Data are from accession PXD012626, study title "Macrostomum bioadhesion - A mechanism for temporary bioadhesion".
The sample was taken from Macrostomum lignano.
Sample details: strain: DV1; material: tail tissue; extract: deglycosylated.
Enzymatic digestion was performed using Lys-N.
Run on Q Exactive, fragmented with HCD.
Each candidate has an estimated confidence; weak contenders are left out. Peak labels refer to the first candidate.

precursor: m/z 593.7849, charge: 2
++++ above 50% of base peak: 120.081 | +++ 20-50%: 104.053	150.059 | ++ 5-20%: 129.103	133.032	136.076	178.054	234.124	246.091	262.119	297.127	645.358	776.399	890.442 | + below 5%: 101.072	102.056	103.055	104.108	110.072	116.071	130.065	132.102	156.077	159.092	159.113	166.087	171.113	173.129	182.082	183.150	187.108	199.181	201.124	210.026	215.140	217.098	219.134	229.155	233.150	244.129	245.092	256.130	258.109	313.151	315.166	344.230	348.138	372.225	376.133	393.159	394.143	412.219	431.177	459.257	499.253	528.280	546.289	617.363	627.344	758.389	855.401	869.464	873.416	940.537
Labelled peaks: y1 150.06, y2 297.13, b4 372.23, b5 459.26, b6 546.29, b7 645.36, b8 776.40, b9 890.44, y3-H2O 393.16, y3-NH3 394.14, b3-NH3 256.13, b6-H2O 528.28, b7-H2O 627.34, b8-H2O 758.39, b9-NH3 873.42, a4 344.23, a7 617.36, internal VS-CO 159.11, internal VS 187.11, internal NF-CO 234.12, internal SGV 244.13, internal MN 246.09, internal NF 262.12, imm(M) 104.05, imm(F) 120.08
ID: KSGVSSVMNFM [99%]
Explained intensity: 66%; Backbone bonds with an ion: 7 of 10; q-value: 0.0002; Measured neutral mass: 1185.555 Da; Residues the ladder does not order: K1-V4